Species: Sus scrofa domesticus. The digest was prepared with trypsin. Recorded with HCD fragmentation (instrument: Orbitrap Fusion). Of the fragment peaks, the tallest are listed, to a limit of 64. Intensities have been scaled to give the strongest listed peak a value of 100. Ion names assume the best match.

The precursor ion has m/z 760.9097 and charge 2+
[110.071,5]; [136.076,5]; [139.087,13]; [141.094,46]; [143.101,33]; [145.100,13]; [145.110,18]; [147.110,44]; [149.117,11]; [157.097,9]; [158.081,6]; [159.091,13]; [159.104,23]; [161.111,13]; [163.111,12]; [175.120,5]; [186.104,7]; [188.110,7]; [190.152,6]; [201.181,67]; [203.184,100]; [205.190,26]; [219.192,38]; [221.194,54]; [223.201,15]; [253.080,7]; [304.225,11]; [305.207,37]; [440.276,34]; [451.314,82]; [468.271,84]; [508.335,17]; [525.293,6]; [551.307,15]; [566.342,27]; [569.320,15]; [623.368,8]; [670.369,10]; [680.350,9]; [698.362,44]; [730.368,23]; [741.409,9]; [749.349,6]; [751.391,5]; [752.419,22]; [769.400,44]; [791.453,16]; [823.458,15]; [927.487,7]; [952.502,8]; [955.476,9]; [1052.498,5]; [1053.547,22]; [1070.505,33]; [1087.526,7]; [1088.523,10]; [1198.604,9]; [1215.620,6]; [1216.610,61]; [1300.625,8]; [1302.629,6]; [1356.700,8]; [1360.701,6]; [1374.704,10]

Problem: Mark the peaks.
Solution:
mz,ion
136.076,immonium Y
159.091,immonium W
440.276,a1
451.314,y1
468.271,b1
551.307,b2-H2O
566.342,y2
569.320,b2
670.369,a3
680.350,b3-H2O
698.362,b3
741.409,a4
751.391,b4-H2O
752.419,y3
769.400,b4
823.458,y4
927.487,a5
952.502,y5
955.476,b5
1052.498,b6-H2O
1053.547,y6
1070.505,b6

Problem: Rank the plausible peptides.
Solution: [+304.2054]-YTEAWDK[+304.2054], almost certain, 99%

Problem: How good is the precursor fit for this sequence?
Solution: Theoretical m/z 760.9139; mass error -5.5 ppm.

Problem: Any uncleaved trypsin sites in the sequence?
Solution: There are none.

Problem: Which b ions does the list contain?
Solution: b1, b2, b3, b4, b5 and b6.